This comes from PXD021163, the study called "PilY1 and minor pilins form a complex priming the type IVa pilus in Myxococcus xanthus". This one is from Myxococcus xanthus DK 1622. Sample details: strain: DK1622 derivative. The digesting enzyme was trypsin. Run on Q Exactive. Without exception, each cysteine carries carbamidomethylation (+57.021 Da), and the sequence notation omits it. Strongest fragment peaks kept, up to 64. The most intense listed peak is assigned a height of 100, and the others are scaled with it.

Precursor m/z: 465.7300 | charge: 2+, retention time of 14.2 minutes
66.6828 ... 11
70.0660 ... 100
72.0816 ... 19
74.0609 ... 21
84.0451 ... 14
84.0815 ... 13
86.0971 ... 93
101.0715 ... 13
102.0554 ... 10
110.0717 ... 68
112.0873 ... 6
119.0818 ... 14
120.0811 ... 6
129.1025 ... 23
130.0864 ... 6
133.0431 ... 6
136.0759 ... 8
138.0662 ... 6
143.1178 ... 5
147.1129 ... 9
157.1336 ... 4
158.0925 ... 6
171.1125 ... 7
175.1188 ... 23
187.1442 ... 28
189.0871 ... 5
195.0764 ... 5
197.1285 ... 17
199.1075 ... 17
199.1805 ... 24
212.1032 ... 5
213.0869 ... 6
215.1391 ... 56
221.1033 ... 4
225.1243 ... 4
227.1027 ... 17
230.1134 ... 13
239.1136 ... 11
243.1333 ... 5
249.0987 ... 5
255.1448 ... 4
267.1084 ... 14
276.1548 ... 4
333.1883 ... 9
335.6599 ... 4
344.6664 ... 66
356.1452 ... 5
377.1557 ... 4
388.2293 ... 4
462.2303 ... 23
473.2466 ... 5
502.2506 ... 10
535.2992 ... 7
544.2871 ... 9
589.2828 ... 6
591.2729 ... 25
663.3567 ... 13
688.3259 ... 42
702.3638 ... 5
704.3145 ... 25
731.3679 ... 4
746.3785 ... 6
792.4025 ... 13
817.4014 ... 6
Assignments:
imm(P): 70.0660
imm(E-H2O): 84.0451
imm(L/I): 86.0971
a1: 102.0554
imm(R-NH3): 112.0873
y1-NH3: 158.0925
y1: 175.1188
PE-CO internal: 199.1075
a2: 215.1391
b2-H2O: 225.1243
PE internal: 227.1027
b2: 243.1333
y3: 333.1883
y6-H2O²⁺: 335.6599
y6²⁺: 344.6664
PEE internal: 356.1452
y4: 462.2303
y5: 591.2729
y6: 688.3259
Best match: ELPEESAR
Chance of being right: 0.99
Alternatives: none
Elemental formula: C38H63N11O16
Calculated mass: 929.4454 Da
Precursor mass error: +0.0 ppm
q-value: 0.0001
Source protein: Cysteine desulfurase IscS (iscS, Q1D2G6)
Protein positions: 315-322
Species: Myxococcus xanthus
Stretches of unproven order: E1-L2, S6-A7
Probable co-eluting peptide: IICASNPR, charge 2, m/z 465.75; its peaks: y4 473.2466, y5 544.2871, y6 704.3145, y7 817.4014